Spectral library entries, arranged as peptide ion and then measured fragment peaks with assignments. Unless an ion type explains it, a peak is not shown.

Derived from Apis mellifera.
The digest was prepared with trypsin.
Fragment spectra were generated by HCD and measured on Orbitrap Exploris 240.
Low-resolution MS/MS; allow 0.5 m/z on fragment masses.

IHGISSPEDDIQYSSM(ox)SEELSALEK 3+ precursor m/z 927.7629
mz 147.14 rel 56 assignment y_1; mz 223.15 rel 30 assignment a_2; mz 233.23 rel 39 assignment b_2-H2O; mz 251.22 rel 59 assignment b_2; mz 276.28 rel 46 assignment y_2; mz 308.22 rel 72 assignment b_3;
mz 389.28 rel 39 assignment y_3; mz 393.36 rel 26 assignment a_4; mz 421.31 rel 48 assignment b_4; mz 460.23 rel 56 assignment y_4; mz 490.37 rel 22 assignment b_5-H2O; mz 547.32 rel 60 assignment y_5;
mz 595.40 rel 68 assignment b_6; mz 660.49 rel 37 assignment y_6; mz 789.45 rel 43 assignment y_7; mz 821.48 rel 26 assignment b_8; mz 1005.61 rel 29 assignment y_9; mz 1033.58 rel 26 assignment b_10-H2O;
mz 1051.54 rel 100 assignment b_10; mz 1052.57 rel 56 assignment b_10 isotope; mz 1164.59 rel 39 assignment b_11; mz 1165.72 rel 21 assignment b_11 isotope; mz 1292.75 rel 35 assignment b_12; mz 1326.66 rel 37 assignment y_12;
mz 1327.76 rel 21 assignment y_12 isotope
Probability correct: 0.99

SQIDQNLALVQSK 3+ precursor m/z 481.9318
mz 129.17 rel 32 assignment y_1-H2O; mz 147.21 rel 50 assignment y_1; mz 198.15 rel 12 assignment b_2-H2O; mz 199.18 rel 18 assignment b_2-NH3; mz 216.16 rel 74 assignment b_2; mz 231.19 rel 100 assignment y_4++;
mz 234.22 rel 32 assignment y_2; mz 312.21 rel 23 assignment b_3-NH3; mz 329.27 rel 18 assignment b_3; mz 362.21 rel 23 assignment y_3; mz 443.29 rel 13 assignment y_4-H2O; mz 444.22 rel 14 assignment b_4;
mz 461.35 rel 46 assignment y_4; mz 574.46 rel 48 assignment y_5; mz 575.40 rel 16 assignment y_5 isotope; mz 645.39 rel 34 assignment y_6; mz 646.47 rel 13 assignment y_6 isotope; mz 686.35 rel 14 assignment b_6
Probability correct: 0.99

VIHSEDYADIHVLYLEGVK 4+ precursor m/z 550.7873
mz 147.16 rel 72 assignment y_1; mz 185.22 rel 45 assignment a_2; mz 213.21 rel 24 assignment b_2; mz 303.21 rel 63 assignment y_3; mz 341.24 rel 27 assignment b_6++; mz 350.24 rel 88 assignment b_3;
mz 414.28 rel 29 assignment y_4-H2O; mz 432.31 rel 51 assignment y_4; mz 437.22 rel 58 assignment b_4; mz 529.33 rel 42 assignment y_9++; mz 545.37 rel 41 assignment y_5; mz 681.37 rel 100 assignment b_6;
mz 682.33 rel 32 assignment b_6 isotope; mz 708.47 rel 45 assignment y_6; mz 821.56 rel 79 assignment y_7; mz 822.51 rel 43 assignment y_7 isotope; mz 920.64 rel 65 assignment y_8; mz 921.60 rel 32 assignment y_8 isotope;
mz 1057.70 rel 30 assignment y_9
Probability correct: 0.99